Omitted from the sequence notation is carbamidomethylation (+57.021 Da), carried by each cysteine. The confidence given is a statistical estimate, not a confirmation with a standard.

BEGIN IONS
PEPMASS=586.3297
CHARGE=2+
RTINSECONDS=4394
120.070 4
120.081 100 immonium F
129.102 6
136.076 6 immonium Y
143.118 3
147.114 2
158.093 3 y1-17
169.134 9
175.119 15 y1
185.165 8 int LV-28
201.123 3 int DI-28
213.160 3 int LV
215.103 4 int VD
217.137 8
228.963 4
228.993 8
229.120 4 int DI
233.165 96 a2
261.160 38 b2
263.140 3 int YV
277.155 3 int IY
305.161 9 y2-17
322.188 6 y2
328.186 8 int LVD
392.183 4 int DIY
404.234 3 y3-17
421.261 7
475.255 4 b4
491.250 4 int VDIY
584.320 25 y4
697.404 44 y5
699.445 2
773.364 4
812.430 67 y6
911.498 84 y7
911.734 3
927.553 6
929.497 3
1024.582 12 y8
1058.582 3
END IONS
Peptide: FLVDIYVFR, 0.99
Theoretical neutral mass: 1170.6437 Da | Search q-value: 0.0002 | Neutral mass: 1170.645 Da | Residues whose order the peaks leave open: Y6-V7

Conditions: Experimental condition: organism: Metallosphaera javensis; material: whole cells; treatment: none (host monoculture). Protease: trypsin. Mass spectrometer Orbitrap Exploris 480, fragmentation HCD.